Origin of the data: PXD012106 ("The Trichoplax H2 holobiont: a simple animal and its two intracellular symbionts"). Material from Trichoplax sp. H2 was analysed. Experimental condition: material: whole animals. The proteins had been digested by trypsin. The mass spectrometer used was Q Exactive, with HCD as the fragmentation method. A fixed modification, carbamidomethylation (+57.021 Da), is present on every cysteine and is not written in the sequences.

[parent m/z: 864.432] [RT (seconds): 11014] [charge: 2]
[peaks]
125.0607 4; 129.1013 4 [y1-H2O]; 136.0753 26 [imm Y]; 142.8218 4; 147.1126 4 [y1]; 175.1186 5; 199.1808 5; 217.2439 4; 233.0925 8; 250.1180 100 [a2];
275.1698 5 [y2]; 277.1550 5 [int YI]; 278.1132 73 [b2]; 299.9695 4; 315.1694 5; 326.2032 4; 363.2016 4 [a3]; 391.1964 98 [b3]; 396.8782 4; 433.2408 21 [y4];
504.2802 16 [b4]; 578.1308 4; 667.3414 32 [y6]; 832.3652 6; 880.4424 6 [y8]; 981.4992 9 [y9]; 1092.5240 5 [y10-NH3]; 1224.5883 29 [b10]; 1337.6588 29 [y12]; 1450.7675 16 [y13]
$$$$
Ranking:
1) NYILDQTNVYASAQK | confident
PTMs: none
Chemical formula: C76H118N20O26
Theoretical neutral mass: 1726.8526 Da
Explained intensity: 89%
Bond coverage: 10 of 14
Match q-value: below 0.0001
Source protein: B30.2/SPRY domain-containing protein (TRIADDRAFT_61890, B3SC93)
Measured neutral mass: 1726.849 Da